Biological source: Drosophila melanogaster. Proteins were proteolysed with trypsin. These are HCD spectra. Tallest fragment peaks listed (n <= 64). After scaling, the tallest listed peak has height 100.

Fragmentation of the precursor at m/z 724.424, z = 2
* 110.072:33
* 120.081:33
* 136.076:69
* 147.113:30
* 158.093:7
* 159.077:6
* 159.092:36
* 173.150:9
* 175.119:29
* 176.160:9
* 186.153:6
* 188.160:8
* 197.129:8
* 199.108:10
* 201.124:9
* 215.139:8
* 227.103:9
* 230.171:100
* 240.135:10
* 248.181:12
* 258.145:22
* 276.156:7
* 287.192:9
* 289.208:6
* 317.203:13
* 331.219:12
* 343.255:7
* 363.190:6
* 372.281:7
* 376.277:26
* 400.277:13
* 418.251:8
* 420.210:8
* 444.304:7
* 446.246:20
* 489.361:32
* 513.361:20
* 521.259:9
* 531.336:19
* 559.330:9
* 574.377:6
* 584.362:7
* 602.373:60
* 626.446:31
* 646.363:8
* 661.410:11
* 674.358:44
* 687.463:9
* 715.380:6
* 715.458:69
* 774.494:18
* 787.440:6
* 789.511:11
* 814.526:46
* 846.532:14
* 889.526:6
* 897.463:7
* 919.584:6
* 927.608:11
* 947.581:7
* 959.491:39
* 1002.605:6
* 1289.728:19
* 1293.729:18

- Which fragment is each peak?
  y1: 376.277
y2: 489.361
y4: 661.410
y5: 774.494
y6: 889.526
y7: 1002.605
b1: 317.203
b2: 446.246
b3: 559.330
b4: 674.358
b5: 787.440
b7: 959.491
a1: 289.208
a2: 418.251
a3: 531.336
a4: 646.363
cleaved tag: 230.171

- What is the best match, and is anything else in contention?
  {"[+229.1629]-SEIDLGDIK[+229.1629]": "99%"}

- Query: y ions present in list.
  y1, y2, y4, y5, y6 and y7.